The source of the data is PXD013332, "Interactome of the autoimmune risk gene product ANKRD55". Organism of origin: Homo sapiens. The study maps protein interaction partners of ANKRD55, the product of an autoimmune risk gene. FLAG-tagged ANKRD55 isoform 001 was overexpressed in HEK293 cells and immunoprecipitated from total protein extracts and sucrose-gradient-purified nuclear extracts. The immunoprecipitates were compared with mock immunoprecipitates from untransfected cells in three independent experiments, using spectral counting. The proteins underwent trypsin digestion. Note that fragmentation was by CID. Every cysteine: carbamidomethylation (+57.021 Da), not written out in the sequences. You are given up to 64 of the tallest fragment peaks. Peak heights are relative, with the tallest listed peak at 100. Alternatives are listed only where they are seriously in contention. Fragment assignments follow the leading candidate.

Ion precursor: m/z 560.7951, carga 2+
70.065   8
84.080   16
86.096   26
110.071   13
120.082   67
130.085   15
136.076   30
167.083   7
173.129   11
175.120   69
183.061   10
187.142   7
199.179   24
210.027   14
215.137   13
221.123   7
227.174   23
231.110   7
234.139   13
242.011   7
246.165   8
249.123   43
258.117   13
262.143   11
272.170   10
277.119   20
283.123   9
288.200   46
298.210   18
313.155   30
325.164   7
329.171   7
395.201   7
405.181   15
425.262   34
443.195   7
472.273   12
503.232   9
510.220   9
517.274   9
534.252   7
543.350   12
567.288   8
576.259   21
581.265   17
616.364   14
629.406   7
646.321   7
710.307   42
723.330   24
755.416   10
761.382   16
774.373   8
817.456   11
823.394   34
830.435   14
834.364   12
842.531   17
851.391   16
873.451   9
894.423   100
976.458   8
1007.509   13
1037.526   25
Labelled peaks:
395.20 → y3 +M(+15.99)TK
510.22 → y4 +D
581.27 → y5 +A
710.31 → y6 +E
823.39 → y7 +L
894.42 → y8 +A
1007.51 → y9 +L
227.17 → b2 +IL
298.21 → b3 +A
873.45 → b8
130.09 → y1-17
199.18 → a2
84.08 → imm(K-17)
86.10 → imm(L/I)
Candidates, best first: {"ILALEADM(+15.99)TK": "very strong"}
Modifications: oxidation on M8
Chemical formula: C48H85N11O17S
Theoretical neutral mass: 1119.5846 Da
Backbone bonds with an ion: 8 of 9
Neutral mass: 1119.576 Da
Residues the ladder does not order: T9-K10